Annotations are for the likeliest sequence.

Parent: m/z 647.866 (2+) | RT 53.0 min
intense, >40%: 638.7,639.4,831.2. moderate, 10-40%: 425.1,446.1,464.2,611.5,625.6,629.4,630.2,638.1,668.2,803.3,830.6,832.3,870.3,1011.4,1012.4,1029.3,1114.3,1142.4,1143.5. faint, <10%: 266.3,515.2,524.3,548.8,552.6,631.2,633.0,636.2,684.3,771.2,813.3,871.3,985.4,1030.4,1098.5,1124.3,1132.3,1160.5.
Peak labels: 266.3 = y2 +LK[+6.0201], 464.2 = y4 +PT, 684.3 = y6 +GY, 771.2 = y7 +S, 870.3 = y8 +V, 985.4 = y9 +D, 1132.3 = y10 +F, 425.1 = b3 +R[+6.0201]FD, 524.3 = b4 +V, 668.2 = b6 +SG, 831.2 = b7 +Y, 1029.3 = b9 +PT, 515.2 = b9++, 1142.4 = b10 +L, 446.1 = y4-H2O, 813.3 = b7-H2O, 1011.4 = b9-H2O, 1124.3 = b10-H2O, 803.3 = a7, 638.7 = precursor-H2O++, 832.3 = b7 isotope, 871.3 = y8 isotope, 1030.4 = b9 isotope, 1143.5 = b10 isotope
ID: R[+6.0201]FDVSGYPTLK[+6.0201]
Confidence in the match: 99%
Formula: C47[13C]12H91N15O17; Monoisotopic mass: 1293.7120 Da; Backbone bonds with an ion: 9 of 10; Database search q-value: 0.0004; Organism: Mus musculus; Measured neutral mass: 1293.717 Da; Stretches of unproven order: P8-T9

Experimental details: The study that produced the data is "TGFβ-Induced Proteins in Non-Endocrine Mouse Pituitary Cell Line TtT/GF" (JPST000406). The sample comes from Mus musculus. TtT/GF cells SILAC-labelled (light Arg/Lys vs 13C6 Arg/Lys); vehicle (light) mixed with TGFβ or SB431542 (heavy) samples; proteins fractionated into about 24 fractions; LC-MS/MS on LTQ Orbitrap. Sample conditions: strain: TtT/GF; material: cultured cells; silac mix: vehicle (light) and SB431542 TGFβ receptor I inhibitor (heavy); fraction: fraction 21. The proteins underwent trypsin digestion. MS instrument: LTQ Orbitrap. MS2 resolution: low (0.5 m/z tolerance).